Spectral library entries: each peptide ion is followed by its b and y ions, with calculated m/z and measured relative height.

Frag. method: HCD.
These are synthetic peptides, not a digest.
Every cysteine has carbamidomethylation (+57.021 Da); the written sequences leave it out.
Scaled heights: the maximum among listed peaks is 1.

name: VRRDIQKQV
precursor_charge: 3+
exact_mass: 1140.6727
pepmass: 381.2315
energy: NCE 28
448.775 1.000 <b7^2>
521.809 0.640 <y8^2>
384.727 0.350 <b6^2>
264.156 0.200 <b4^2>
512.804 0.200 <b8^2>
118.086 0.090 <y1>
320.698 0.040 <b5^2>
527.305 0.030 <b4>
206.643 0.020 <b3^2>
246.145 0.010 <y2>
374.240 0.010 <y3>

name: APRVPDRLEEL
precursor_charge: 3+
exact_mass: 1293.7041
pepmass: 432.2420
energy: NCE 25
582.312 1.000 <b10^2>
517.791 0.340 <b9^2>
132.102 0.130 <y1>
612.341 0.110 <y10^2>
396.727 0.040 <b7^2>
424.267 0.020 <b4>
453.269 0.020 <b8^2>
563.814 0.020 <y9^2>

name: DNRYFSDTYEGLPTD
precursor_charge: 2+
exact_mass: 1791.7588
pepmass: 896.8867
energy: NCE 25
332.145 1.000 <y3>
1461.628 0.520 <b12>
1348.544 0.090 <b11>
235.092 0.070 <y2>
1291.523 0.070 <b10>
674.776 0.050 <b11^2>
898.369 0.040 <b7>
999.417 0.040 <b8>
1162.480 0.040 <b9>
445.229 0.030 <y4>
696.310 0.030 <b5>
631.293 0.020 <y6>
646.265 0.010 <b10^2>
731.318 0.010 <b12^2>
783.342 0.010 <b6>

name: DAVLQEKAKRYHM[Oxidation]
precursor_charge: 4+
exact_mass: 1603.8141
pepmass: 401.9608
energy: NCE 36
603.806 1.000 <y9^2>
440.568 0.989 <y10^3>
660.348 0.843 <y10^2>
539.777 0.686 <y8^2>
187.071 0.607 <b2>
166.053 0.483 <y1>
475.255 0.360 <y7^2>
473.591 0.259 <y11^3>
821.409 0.135 <y6>
303.112 0.124 <y2>
411.208 0.124 <y6^2>
750.372 0.101 <y5>
402.873 0.090 <y9^3>
622.277 0.090 <y4>
286.140 0.079 <b3>
949.504 0.056 <y7>
497.270 0.045 <y12^3>
570.330 0.045 <b10^2>
208.097 0.034 <y4^3>
466.175 0.034 <y3>
1078.546 0.034 <y8>

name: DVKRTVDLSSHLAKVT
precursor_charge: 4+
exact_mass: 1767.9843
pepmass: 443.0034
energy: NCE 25
518.970 1.000 <y14^3>
413.554 0.375 <b11^3>
120.066 0.250 <y1>
418.266 0.250 <y4>
531.350 0.250 <y5>
550.649 0.250 <b15^3>
619.828 0.250 <b11^2>
110.071 0.125 <immonium H>
478.282 0.125 <y9^2>
517.626 0.125 <b14^3>
535.796 0.125 <y10^2>
551.299 0.125 <b10^2>

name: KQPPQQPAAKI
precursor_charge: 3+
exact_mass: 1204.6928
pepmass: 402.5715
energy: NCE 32
499.324 1.000 <y5>
354.214 0.627 <b3>
260.197 0.509 <y2>
579.325 0.475 <b5>
331.234 0.288 <y3>
250.166 0.237 <y5^2>
257.161 0.237 <b2>
402.271 0.237 <y4>
132.102 0.136 <y1>
451.266 0.136 <b4>
290.166 0.119 <b5^2>
475.277 0.068 <y9^2>
707.383 0.068 <b6>
426.751 0.034 <y8^2>

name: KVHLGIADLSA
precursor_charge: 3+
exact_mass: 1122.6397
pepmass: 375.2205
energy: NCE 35
177.087 1.000 <y2>
417.745 0.940 <b8^2>
834.483 0.610 <b8>
365.230 0.320 <b3>
360.232 0.290 <b7^2>
324.713 0.240 <b6^2>
535.335 0.230 <b5>
478.314 0.210 <b4>
648.419 0.170 <b6>
268.171 0.110 <b5^2>
719.456 0.100 <b7>
228.171 0.050 <b2>
474.287 0.030 <b9^2>
947.567 0.030 <b9>
239.660 0.010 <b4^2>
589.319 0.010 <y6>

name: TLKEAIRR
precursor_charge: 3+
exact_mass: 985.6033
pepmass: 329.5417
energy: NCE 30
386.743 1.000 <y6^2>
443.285 0.320 <y7^2>
322.696 0.200 <y5^2>
175.119 0.170 <y1>
258.174 0.120 <y4^2>
644.384 0.060 <y5>
515.341 0.050 <y4>
215.139 0.020 <b2>
331.220 0.010 <y2>

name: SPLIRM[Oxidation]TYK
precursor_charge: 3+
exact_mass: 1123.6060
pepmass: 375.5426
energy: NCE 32
470.768 1.000 <y7^2>
147.113 0.778 <y1>
414.226 0.500 <y6^2>
185.092 0.389 <b2>
310.176 0.315 <y2>
519.294 0.241 <y8^2>
567.361 0.185 <b5>
411.224 0.074 <y3>
714.360 0.074 <y5>
298.176 0.056 <b3>
357.684 0.056 <y5^2>
940.528 0.037 <y7>
558.259 0.019 <y4>

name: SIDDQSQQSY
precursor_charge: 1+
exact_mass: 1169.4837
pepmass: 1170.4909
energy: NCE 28
559.236 1.000 <b5>
646.268 0.870 <b6>
902.385 0.810 <b8>
774.326 0.750 <b7>
431.177 0.670 <b4>
397.172 0.540 <y3>
989.417 0.530 <b9>
525.230 0.330 <y4>
269.113 0.320 <y2>
201.123 0.310 <b2>
612.262 0.310 <y5>
316.150 0.300 <b3>
740.321 0.150 <y6>
182.081 0.130 <y1>
970.375 0.100 <y8>

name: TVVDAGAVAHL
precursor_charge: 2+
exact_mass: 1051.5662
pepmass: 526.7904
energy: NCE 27
852.457 1.000 <y9>
201.123 0.980 <b2>
753.389 0.530 <y8>
638.362 0.290 <y7>
567.325 0.270 <y6>
269.161 0.160 <y2>
340.198 0.120 <y3>
300.192 0.110 <b3>
426.732 0.110 <y9^2>
439.266 0.080 <y4>
415.219 0.060 <b4>
510.303 0.050 <y5>
486.256 0.030 <b5>